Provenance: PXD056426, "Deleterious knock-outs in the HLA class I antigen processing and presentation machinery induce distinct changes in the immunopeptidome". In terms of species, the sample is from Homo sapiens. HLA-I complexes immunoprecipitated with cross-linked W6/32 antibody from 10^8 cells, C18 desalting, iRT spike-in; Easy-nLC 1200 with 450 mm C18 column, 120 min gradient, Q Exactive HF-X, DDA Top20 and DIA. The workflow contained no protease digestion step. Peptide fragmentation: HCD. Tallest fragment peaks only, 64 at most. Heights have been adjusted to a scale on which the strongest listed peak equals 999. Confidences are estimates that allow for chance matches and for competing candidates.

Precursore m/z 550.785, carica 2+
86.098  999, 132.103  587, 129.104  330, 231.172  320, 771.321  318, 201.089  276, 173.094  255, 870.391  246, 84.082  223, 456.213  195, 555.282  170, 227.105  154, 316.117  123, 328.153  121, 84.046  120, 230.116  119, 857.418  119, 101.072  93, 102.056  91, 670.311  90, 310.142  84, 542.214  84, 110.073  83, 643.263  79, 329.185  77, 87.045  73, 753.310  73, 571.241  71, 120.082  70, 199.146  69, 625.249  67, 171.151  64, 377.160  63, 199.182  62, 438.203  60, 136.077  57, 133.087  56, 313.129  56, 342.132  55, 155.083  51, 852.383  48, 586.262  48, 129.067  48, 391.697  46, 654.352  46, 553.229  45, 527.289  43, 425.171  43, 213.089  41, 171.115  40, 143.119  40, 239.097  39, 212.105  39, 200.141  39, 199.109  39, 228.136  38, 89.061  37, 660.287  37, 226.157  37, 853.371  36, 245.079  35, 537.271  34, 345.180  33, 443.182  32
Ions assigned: y1 132.10, y2 231.17, b2 201.09, b3 316.12, b5 542.21, b6 643.26, b7 771.32, b8 870.39, b6-H2O 625.25, b7-H2O 753.31, b8-H2O 852.38, b8-NH3 853.37, a2 173.09, internal VV-CO 171.15, internal PE-CO 199.11, internal VV 199.15, internal QV-CO 200.14, internal TQ-H2O 212.11, internal DP 213.09, internal PE 227.11, internal QV 228.14, internal TQ 230.12, internal ED 245.08, internal PET-H2O 310.14, internal PET 328.15, internal TQV 329.19, internal EDP 342.13, internal DPET 443.18, internal PETQ 456.21, internal PETQV 555.28, internal PETQVV 654.35, imm(E-H2O) 84.05, imm(L/I) 86.10, imm(Q) 101.07, imm(E) 102.06
Peptide candidates: {"AEDPETQVVL": "99%"}
Mods: none
Formula: C47H77N11O19
Monoisotopic mass: 1099.5397 Da
Explained intensity: 72%
Source protein: Talin-1 (TLN1, Q9Y490)
Residues the ladder does not order: A1-E2, P4-E5